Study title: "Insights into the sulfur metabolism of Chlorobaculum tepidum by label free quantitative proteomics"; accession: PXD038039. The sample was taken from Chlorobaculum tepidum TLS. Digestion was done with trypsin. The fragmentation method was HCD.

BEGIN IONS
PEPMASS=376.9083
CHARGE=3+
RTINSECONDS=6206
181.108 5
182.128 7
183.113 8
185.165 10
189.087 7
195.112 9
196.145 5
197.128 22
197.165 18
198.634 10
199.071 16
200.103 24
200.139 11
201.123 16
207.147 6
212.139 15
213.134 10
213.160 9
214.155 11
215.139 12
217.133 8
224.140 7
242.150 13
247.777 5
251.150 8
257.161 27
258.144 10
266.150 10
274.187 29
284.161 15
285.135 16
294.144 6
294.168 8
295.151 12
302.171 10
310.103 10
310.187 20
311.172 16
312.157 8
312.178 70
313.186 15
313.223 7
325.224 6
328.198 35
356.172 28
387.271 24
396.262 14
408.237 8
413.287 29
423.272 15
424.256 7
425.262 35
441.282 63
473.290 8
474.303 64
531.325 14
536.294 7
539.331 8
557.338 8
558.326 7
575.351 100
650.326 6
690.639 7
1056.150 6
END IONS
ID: KAQIITSLVR (0.99)
Modifications: none | Formula: C50H93N15O14 | Precursor error: +0.4 ppm | Explained intensity: 61% | Bonds covered: 7 of 9 | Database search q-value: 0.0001 | Protein: Isoleucine--tRNA ligase (ileS, Q8KFL5) | Taxon: Chlorobaculum tepidum | Observed mass: 1127.703 Da
Assigned peaks: 575.351 -> y5 | 474.303 -> y4 | 441.282 -> b4 | 328.198 -> b3 | 274.187 -> y2 | 413.287 -> a4 | 257.161 -> y2-NH3 | 200.103 -> AQ internal | 387.271 -> y3 | 197.128 -> IT-H2O internal | 310.187 -> b3-H2O | 201.123 -> SL internal | 311.172 -> b3-NH3 | 284.161 -> ITS-H2O internal | 313.186 -> AQI internal | 423.272 -> b4-H2O | 212.139 -> b4-H2O^2+ | 242.150 -> QI internal | 215.139 -> IT internal | 200.139 -> b2 | 214.155 -> QI-CO internal | 302.171 -> ITS internal | 185.165 -> LV-CO internal | 213.160 -> LV internal | 557.338 -> y5-H2O | 183.113 -> b2-NH3 | 189.087 -> TS internal | 182.128 -> b2-H2O | 558.326 -> y5-NH3 | 424.256 -> b4-NH3